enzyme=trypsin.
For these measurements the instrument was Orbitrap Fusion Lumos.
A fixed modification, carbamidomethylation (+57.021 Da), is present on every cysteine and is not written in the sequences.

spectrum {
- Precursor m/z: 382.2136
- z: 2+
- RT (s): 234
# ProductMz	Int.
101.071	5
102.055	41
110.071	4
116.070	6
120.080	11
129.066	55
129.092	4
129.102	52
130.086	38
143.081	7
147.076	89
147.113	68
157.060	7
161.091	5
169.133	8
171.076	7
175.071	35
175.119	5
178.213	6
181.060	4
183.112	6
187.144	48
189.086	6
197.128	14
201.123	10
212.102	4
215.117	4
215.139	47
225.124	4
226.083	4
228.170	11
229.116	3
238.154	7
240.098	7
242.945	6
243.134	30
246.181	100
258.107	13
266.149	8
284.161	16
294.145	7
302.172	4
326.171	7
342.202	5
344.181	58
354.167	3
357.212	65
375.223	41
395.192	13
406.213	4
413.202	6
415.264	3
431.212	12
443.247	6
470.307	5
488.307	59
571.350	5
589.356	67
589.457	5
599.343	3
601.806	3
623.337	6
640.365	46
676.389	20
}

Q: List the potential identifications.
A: SSTLEVK, 99%

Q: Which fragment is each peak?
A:
y1 +K	147.113
y2 +V	246.181
y3 +E	375.223
y4 +L	488.307
y5 +T	589.356
y6 +S	676.389
b2 +SS	175.071
y1-H2O	129.102
y1-NH3	130.086
y2-H2O	228.170
y3-H2O	357.212
b2-H2O	157.060
b3-H2O	258.107
a2	147.076
int. ST-CO	161.091
int. ST-H2O	171.076
int. TL-CO	187.144
int. ST	189.086
int. TL-H2O	197.128
int. EV-CO	201.123
int. TL	215.139
int. LE-H2O	225.124
int. EV	229.116
int. LE	243.134
int. STL-H2O	284.161
int. STL	302.172
int. TLE-H2O	326.171
int. LEV	342.202
int. TLE	344.181
int. STLE	431.212
int. TLEV	443.247
immonium E	102.055

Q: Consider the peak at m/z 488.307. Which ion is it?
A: At m/z 488.307: y4, corresponding to the last 4 residues (LEVK), charge 1+.

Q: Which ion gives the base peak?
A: m/z 246.181 is y2: the last 2 residues (VK), charge 1+.

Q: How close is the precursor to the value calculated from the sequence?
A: Computed m/z 382.2134, giving +0.4 ppm error.